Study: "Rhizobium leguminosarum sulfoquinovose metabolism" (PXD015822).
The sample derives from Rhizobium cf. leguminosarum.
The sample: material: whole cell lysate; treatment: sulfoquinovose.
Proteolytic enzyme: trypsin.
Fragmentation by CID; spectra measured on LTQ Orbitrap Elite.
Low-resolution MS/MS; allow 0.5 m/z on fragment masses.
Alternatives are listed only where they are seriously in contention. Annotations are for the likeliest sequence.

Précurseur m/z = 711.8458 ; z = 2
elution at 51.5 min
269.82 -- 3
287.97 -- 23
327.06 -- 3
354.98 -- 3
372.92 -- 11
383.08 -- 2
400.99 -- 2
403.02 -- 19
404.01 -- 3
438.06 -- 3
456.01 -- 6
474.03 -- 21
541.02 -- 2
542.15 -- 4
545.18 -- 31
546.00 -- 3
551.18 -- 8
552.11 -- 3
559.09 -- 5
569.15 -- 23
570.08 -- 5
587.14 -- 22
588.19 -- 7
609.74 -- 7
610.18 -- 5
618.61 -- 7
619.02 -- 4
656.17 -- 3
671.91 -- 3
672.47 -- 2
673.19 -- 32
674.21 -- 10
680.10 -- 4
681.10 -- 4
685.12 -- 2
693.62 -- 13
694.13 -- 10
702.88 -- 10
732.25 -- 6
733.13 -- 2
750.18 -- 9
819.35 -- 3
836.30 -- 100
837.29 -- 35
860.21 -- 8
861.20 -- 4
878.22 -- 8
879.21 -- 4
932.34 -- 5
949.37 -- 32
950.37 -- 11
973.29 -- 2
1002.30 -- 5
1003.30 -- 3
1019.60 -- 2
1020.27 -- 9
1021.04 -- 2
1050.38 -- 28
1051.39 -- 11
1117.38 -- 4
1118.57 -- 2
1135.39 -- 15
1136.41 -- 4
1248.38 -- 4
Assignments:
- 287.97: y2 +LR
- 403.02: y3 +D
- 545.18: y5 +AA
- 673.19: y6 +Q
- 836.30: y7 +Y
- 949.37: y8 +I
- 1050.38: y9 +T
- 372.92: b4
- 587.14: b6 +TI
- 750.18: b7 +Y
- 878.22: b8 +Q
- 1020.27: b10 +AA
- 1135.39: b11 +D
- 1248.38: b12 +L
- 656.17: y6-NH3
- 354.98: b4-H2O
- 569.15: b6-H2O
- 732.25: b7-H2O
- 860.21: b8-H2O
- 1002.30: b10-H2O
- 1117.38: b11-H2O
- 559.09: a6
- 474.03: b5 or y4
- 702.88: precursor-H2O²⁺
- 404.01: y3+i
- 546.00: y5+i
- 570.08: b6-H2O+i
- 588.19: b6+i
- 674.21: y6+i
- 733.13: b7-H2O+i
- 837.29: y7+i
- 879.21: b8+i
- 950.37: y8+i
- 1051.39: y9+i
- 1118.57: b11-H2O+i
- 1136.41: b11+i
Best match: ADGETIYQAADLR (confidence 99%)
Theoretical neutral mass: 1421.6787 Da; Mass error: -1.1 ppm; Share of listed intensity explained: 82%; Bond coverage: 8 of 12; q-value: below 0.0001; Measured neutral mass: 1421.677 Da; Residues whose order the peaks leave open: A1-E4